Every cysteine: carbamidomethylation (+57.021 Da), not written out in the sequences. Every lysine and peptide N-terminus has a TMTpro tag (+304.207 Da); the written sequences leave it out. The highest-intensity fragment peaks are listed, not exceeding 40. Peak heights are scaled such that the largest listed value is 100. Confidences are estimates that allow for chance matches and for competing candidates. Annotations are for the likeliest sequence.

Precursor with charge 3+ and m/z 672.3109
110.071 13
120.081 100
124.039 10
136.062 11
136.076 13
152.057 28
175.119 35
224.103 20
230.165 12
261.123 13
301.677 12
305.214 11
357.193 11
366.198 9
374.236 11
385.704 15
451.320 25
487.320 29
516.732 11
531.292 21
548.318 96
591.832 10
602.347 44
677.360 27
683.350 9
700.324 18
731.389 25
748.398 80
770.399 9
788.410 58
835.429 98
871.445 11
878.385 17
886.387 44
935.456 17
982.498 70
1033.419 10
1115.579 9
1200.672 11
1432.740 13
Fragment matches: y1 = 175.119, y4 = 548.318, y5 = 677.360, y6 = 748.398, y7 = 835.429, y8 = 982.498, b3 = 700.324, b5 = 886.387, b6 = 1033.419, y4-NH3 = 531.292, b2-H3PO4 = 487.320, b3-H3PO4 = 602.347, b4-H3PO4 = 731.389, b5-H3PO4 = 788.410, internal PY = 261.123, immonium F = 120.081, immonium Y = 136.076, cleaved tag = 305.214
Suggested sequence: S[+79.9663]IDEGM[+15.9949]FSAEPYLR (high, 99%)
Molecular formula: C79[13C]7H133N18[15N]2O31PS
Matched intensity: 73%
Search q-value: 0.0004
Taxon: Rattus norvegicus
Observed mass: 2013.911 Da
Residues whose order the peaks leave open: S1-D3, E4-G5, P11-L13

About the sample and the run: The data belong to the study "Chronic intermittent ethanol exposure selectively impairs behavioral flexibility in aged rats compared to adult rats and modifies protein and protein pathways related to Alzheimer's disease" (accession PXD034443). This sample is of Rattus norvegicus origin. Sample conditions: material: hippocampus; time: young adult (8 weeks old at start); extract: phosphopeptide enrichment; tmt mix: ethanol gavage and water gavage rats; fraction: 10. Proteins were digested with trypsin. Instrument used: Q Exactive HF.